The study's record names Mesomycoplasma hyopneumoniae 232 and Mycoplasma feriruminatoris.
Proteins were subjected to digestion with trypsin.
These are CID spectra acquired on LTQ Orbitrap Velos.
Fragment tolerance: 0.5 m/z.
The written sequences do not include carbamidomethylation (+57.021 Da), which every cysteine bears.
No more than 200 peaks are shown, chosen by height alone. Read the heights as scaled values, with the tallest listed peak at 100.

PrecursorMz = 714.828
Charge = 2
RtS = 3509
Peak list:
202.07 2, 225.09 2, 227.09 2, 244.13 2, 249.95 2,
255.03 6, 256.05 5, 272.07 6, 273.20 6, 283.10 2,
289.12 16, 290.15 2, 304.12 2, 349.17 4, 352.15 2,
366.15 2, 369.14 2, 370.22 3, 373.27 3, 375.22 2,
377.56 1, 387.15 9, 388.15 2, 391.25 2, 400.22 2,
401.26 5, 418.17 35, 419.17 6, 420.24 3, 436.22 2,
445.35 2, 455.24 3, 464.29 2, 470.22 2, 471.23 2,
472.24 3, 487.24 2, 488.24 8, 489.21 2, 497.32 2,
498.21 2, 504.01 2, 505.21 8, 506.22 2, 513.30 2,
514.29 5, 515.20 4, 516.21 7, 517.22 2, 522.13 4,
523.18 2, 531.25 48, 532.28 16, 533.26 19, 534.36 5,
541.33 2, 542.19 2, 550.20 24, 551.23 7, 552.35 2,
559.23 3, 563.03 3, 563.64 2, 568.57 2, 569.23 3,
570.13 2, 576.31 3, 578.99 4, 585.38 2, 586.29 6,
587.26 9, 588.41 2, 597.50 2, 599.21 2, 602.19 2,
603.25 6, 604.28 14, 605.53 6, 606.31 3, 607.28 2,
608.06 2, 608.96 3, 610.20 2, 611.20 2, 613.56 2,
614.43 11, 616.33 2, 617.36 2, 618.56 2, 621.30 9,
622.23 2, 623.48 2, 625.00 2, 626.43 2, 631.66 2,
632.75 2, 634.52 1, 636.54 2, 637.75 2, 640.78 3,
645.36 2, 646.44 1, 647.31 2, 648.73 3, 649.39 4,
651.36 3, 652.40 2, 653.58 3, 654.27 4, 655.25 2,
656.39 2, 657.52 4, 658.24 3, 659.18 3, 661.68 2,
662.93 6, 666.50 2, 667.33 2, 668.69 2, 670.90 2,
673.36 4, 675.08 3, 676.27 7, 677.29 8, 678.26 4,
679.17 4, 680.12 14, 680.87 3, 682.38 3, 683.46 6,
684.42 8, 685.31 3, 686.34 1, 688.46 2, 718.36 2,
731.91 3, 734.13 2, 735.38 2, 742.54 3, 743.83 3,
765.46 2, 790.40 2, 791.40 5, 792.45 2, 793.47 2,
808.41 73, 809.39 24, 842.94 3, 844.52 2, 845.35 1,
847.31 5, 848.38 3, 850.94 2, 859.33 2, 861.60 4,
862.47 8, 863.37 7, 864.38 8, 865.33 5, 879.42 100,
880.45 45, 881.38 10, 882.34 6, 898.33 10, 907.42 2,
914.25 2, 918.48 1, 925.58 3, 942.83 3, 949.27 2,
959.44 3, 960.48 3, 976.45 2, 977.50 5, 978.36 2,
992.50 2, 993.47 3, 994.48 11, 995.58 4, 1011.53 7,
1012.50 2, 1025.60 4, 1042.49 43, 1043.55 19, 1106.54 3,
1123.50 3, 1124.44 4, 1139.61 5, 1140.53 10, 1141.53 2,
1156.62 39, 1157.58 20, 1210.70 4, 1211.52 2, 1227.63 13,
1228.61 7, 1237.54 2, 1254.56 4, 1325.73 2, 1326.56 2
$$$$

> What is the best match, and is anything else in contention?
NSANYANYLENR
Chance of being right: 0.99

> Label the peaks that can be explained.
mz,ion
289.12,y(2)
418.17,y(3)
531.25,y(4)
808.41,y(6)
879.42,y(7)
1042.49,y(8)
1156.62,y(9)
1227.63,y(10)
614.43,y(10)^2
273.20,b(3)
387.15,b(4)
550.20,b(5)
621.30,b(6)
735.38,b(7)
898.33,b(8)
1011.53,b(9)
1140.53,b(10)
1254.56,b(11)
514.29,y(4)-NH3
677.29,y(5)-NH3
790.40,y(6)-H2O
791.40,y(6)-NH3
255.03,b(3)-H2O
370.22,b(4)-NH3
533.26,b(5)-NH3
603.25,b(6)-H2O
604.28,b(6)-NH3
993.47,b(9)-H2O
994.48,b(9)-NH3
1123.50,b(10)-NH3
388.15,b(4) 13C
419.17,y(3) 13C
534.36,b(5)-NH3 13C
551.23,b(5) 13C
622.23,b(6) 13C
678.26,y(5)-NH3 13C
792.45,y(6)-NH3 13C
809.39,y(6) 13C
880.45,y(7) 13C
995.58,b(9)-NH3 13C
1012.50,b(9) 13C
1043.55,y(8) 13C
1141.53,b(10) 13C
1157.58,y(9) 13C
1228.61,y(10) 13C

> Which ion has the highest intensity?
The m/z 879.42 peak is y(7), meaning the last 7 residues (ANYLENR), charge 1+.

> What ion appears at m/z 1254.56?
For m/z 1254.56, the assignment is b(11): the first 11 residues (NSANYANYLEN), charge 1+.

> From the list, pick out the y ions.
y2, y3, y4, y6, y7, y8, y9 and y10.